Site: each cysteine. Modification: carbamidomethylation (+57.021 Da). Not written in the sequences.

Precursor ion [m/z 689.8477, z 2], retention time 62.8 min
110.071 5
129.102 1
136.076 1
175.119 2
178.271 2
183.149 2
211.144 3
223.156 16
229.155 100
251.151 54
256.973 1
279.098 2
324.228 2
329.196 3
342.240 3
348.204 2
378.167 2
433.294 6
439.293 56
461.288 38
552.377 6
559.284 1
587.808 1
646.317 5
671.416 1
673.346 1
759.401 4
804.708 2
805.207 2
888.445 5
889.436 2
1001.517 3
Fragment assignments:
imm Y 136.076
y1 175.119
b2 279.098
y3 329.196
b3 378.167
y5 559.284
y6 646.317
y7 759.401
y8 888.445
Best candidate: YDVLELSTEPGR
P(correct): 0.90
Modifications: none
Molecular formula: C60H95N15O22
Error: +2.3 ppm
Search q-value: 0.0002
Organism: Homo sapiens
Observed mass: 1377.681 Da

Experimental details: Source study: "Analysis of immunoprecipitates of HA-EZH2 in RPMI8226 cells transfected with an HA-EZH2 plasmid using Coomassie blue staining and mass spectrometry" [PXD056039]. The material is from Homo sapiens. The sample: strain: RPMI8226; material: myeloma cell line immunoprecipitate; genotype: transfected with HA-EZH2 plasmid; treatment: anti-HA immunoprecipitation (bait HA-EZH2); extract: anti-HA immunoprecipitate, SDS-PAGE gel band, trypsin digest. The protease here was trypsin. Run on LTQ Orbitrap, fragmented with HCD.